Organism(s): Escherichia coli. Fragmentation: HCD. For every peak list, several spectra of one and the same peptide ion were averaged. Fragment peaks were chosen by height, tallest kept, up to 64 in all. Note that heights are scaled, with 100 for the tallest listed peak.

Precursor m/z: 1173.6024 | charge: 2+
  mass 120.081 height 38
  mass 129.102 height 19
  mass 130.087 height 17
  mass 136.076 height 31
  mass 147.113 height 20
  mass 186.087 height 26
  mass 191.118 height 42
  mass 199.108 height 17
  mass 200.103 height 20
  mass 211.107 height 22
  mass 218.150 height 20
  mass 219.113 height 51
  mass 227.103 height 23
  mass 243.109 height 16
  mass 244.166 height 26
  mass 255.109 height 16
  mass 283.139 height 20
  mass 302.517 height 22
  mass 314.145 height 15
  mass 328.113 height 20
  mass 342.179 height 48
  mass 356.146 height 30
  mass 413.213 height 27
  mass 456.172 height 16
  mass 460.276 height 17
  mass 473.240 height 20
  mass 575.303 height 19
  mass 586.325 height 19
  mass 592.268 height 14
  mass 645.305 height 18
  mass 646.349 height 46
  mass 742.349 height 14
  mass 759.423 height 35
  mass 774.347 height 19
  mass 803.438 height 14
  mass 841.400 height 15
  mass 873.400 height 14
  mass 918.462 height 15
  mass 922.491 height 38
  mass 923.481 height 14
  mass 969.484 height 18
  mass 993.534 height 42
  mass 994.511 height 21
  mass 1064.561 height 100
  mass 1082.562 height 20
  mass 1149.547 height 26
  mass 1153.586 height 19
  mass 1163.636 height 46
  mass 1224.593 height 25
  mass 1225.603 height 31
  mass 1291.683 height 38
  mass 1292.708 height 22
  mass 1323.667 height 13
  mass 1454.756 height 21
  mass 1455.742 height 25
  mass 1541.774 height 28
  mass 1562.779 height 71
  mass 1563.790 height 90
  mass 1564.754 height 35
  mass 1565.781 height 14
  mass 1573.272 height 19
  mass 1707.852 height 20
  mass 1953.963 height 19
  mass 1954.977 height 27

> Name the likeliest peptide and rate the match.
YTKVQNASYQVAAYLADEIAK
Match confidence: 99%

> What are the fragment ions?
y1-H2O 129.10
y1-NH3 130.09
Y immonium 136.08
y1 147.11
y2 218.15
QNA internal 314.15
VQN internal 342.18
VQNA internal 413.21
y4 460.28
y5 575.30
y6 646.35
y7 759.42
y8 922.49
y8 13C 923.48
y9 993.53
y10 1064.56
y11 1163.64
y12 1291.68
y12 13C 1292.71
y13 1454.76
y13 13C 1455.74
y14 1541.77
y18 1953.96
y18 13C 1954.98

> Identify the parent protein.
Glutamate decarboxylase alpha (gadA, P69908), residues 339 to 359 (other genes whose proteins hold it: 1).

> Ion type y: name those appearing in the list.
y1, y2, y4, y5, y6, y7, y8, y9, y10, y11, y12, y13, y14 and y18.

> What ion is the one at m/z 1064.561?
m/z: 1064.561 | Ion: y10 | Description: the last 10 residues (AAYLADEIAK), charge 1+